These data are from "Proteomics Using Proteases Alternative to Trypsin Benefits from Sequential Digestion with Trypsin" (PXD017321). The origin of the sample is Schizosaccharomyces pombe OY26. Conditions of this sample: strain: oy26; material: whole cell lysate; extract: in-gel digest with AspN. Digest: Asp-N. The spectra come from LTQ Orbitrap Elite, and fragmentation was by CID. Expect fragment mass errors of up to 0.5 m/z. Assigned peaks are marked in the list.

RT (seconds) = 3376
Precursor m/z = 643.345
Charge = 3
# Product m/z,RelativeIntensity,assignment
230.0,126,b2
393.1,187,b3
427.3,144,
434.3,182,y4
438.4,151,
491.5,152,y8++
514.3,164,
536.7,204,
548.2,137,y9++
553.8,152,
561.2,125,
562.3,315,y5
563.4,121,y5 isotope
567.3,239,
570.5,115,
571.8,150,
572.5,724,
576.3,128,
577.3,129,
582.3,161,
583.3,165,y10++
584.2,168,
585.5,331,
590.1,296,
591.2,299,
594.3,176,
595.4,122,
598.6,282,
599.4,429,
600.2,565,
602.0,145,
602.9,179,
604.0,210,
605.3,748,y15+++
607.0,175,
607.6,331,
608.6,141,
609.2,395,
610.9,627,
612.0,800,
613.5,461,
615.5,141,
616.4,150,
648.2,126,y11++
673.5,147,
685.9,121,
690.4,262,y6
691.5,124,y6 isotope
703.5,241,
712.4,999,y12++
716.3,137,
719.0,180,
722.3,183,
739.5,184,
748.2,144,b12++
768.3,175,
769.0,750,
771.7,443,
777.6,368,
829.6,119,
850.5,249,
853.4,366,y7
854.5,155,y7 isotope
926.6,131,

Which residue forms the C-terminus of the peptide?
That is alanine (A).

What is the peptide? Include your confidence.
DNYIKEAIKYQKSRTA [firm]

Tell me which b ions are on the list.
b2, b3 and b12.

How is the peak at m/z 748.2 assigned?
The m/z 748.2 peak is b12++, meaning the first 12 residues (DNYIKEAIKYQK), charge 2+.

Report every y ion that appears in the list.
y4, y5, y6, y7, y8, y9, y10, y11, y12 and y15.

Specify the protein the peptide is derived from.
Carbamoyl phosphate synthase arginine-specific small chain (arg5, O60060), residues 400 to 415.